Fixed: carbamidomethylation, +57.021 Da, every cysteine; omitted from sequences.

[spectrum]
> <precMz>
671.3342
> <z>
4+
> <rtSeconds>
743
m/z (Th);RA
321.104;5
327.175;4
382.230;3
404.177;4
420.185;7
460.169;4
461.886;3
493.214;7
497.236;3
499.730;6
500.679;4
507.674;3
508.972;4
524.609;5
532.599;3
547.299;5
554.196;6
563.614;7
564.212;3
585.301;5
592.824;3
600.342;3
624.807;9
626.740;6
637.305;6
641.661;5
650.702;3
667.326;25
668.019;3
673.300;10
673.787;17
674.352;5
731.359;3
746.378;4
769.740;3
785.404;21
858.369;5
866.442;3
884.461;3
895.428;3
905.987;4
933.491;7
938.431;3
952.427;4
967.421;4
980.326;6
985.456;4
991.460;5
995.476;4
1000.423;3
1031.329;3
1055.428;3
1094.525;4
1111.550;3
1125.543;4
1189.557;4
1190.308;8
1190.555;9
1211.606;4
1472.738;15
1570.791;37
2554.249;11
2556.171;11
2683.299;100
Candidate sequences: {"KCSAPEPSQKPPGKPCPGLAYEQR": "90%"}
Formula: C115H184N34O36S2
Monoisotopic mass: 2681.3054 Da
Explained intensity: 19%
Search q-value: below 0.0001
Organism: Homo sapiens
Stretches of unproven order: C2-S3, A4-E6, P7-Q9, P12-K14, P15-C16, P17-R24
Ions assigned: 933.491 y8; 1190.555 y10; 1472.738 y13; 785.404 y14++; 769.740 y21+++; 2554.249 y23; 673.300 b6; 985.456 b9; 420.185 b8-H2O++; 967.421 b9-H2O; 866.442 b16-H2O++

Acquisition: Biological source: Homo sapiens. Digestion protease: trypsin. Measured on maXis.